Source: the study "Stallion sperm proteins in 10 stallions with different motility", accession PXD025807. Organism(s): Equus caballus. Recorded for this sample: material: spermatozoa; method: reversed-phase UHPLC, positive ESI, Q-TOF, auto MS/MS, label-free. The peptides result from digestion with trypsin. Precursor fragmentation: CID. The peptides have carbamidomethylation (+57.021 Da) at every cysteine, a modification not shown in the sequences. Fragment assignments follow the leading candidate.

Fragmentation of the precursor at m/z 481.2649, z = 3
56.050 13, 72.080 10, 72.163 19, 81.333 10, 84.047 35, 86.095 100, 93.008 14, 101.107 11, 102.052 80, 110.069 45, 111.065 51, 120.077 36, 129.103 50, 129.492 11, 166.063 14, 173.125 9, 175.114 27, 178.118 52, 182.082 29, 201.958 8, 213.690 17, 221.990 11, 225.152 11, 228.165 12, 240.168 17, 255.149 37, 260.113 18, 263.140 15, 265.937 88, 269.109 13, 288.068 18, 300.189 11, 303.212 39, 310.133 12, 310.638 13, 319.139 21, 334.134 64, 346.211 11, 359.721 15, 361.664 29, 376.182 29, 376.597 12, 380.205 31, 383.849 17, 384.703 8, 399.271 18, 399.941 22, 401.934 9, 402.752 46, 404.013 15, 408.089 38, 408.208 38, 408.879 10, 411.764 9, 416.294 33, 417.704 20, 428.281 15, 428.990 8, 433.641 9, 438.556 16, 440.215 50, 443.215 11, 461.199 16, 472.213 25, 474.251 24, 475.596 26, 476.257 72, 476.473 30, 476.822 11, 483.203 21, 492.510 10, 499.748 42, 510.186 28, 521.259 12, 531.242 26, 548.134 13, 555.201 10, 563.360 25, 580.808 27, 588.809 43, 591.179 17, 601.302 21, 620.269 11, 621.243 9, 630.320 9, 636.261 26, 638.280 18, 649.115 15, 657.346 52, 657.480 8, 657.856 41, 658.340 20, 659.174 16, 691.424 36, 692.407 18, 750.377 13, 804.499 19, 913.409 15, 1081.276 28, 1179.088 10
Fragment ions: y1 +R = 175.114 | y2 +K = 303.212 | y3 +L = 416.294 | y4 +F = 563.360 | y5 +Q = 691.424 | y5^2 = 346.211 | y6 +I = 804.499 | y6^2 = 402.752 | y9^2 +NEE = 588.809 | y10^2 +H = 657.346 | b3 +KHN = 380.205 | b5 +EE = 638.280 | b6^2 +I = 376.182 | b7^2 +Q = 440.215 | y3-17 = 399.271 | b5-18 = 620.269 | b5-18^2 = 310.638 | a1 = 101.107 | parent-17^3 = 475.596 | int(HNEE) = 510.186 | immonium L/I = 86.095 | immonium H = 110.069 | immonium F = 120.077
Peptide matches:
1) KHNEEIQFLKR | confident
Molecular formula: C64H104N20O18 | Explained intensity: 31% | Bond coverage: 9 of 10 | Protein: Axonemal dynein light intermediate polypeptide 1 (DNALI1, F7DKP4) | Position in protein: 230-240 | Species: Equus caballus | Measured neutral mass: 1440.773 Da | Order not fixed by the main ion series: none